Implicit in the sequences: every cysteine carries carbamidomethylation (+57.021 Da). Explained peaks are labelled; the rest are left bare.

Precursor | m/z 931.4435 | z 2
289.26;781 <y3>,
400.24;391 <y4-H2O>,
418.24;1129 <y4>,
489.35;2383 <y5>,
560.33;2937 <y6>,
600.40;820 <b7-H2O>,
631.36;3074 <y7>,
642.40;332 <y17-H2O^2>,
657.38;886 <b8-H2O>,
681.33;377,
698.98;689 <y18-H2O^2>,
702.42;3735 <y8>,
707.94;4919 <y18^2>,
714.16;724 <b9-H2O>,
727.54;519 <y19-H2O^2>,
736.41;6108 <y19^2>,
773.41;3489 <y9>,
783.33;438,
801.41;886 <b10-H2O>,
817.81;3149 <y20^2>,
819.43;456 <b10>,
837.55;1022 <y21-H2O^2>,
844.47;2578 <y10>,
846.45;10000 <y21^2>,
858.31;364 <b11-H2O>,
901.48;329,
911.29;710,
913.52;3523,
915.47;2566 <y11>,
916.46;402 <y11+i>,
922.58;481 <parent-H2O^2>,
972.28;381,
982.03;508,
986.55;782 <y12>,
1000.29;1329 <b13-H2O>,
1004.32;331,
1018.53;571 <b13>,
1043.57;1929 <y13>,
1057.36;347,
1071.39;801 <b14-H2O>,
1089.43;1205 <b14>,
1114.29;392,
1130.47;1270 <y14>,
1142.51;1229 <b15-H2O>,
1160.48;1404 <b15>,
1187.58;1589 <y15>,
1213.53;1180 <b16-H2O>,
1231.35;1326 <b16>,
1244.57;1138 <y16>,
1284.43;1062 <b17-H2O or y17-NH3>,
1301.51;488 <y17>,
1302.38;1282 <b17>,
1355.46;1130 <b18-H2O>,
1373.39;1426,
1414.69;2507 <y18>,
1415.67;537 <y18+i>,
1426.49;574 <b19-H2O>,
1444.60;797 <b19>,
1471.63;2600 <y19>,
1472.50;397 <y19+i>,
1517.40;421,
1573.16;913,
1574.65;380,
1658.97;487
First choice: GIGYGP[Oxidation]GGGSGAAAAAAAAEGGR, probability 90%
Theoretical neutral mass: 1860.8715 Da | Precursor mass error: +0.5 ppm | Matched intensity: 88% | Cleavages seen: 19 of 22 | Protein's organism: Nephila pilipes

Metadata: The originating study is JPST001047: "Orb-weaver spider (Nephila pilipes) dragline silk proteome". Sampled organism(s): Nephila pilipes. Recorded for this sample: material: dragline silk. Proteins were subjected to digestion with trypsin. Which instrument? LTQ Orbitrap. Expect fragment mass errors of up to 0.5 m/z.